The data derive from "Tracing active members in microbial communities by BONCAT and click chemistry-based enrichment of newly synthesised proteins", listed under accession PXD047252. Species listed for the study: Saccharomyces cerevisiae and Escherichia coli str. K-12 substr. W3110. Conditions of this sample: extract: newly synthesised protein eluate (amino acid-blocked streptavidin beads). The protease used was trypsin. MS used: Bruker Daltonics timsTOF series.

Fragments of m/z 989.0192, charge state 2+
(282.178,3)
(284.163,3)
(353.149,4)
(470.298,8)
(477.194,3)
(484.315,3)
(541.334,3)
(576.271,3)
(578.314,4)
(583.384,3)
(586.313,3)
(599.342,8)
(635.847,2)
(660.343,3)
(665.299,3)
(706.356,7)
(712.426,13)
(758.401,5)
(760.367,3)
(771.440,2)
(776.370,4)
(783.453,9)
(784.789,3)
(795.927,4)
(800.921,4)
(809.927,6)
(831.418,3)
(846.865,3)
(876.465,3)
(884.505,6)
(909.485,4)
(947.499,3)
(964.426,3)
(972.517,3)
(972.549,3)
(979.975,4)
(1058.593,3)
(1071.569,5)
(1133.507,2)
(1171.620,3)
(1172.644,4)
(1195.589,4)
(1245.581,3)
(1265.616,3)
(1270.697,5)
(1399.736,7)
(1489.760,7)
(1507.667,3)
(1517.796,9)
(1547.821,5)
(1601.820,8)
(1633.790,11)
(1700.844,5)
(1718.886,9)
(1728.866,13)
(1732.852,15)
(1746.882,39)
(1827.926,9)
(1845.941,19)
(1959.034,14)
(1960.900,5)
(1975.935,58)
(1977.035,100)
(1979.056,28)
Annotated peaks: {"578.314": "y5+", "1265.616": "y12+", "484.315": "b4+", "599.342": "b5+ +D", "712.426": "b6+ +I", "783.453": "b7+ +A", "884.505": "b8+ +T", "1171.620": "b11+ +GET", "586.313": "b11++", "1270.697": "b12+ +V", "635.847": "b12++", "1399.736": "b13+ +E", "1746.882": "b16+ +FAE", "1845.941": "b17+ +V", "800.921": "b15-NH3++", "1728.866": "b16-H2O+", "1827.926": "b17-H2O+", "1718.886": "a16+", "1977.035": "p+", "470.298": "internal KLDI", "477.194": "internal EFAE"}
Top hit: LEKLDIATGETVEFAEVL (99%)
Formula: C89H145N19O31 | Calculated mass: 1976.0354 Da | Intensity explained: 50% | Cleavages seen: 10 of 17 | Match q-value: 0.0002 | Organism: Escherichia coli | Order taken from the database: L1-L4, G9-T11, F14-E16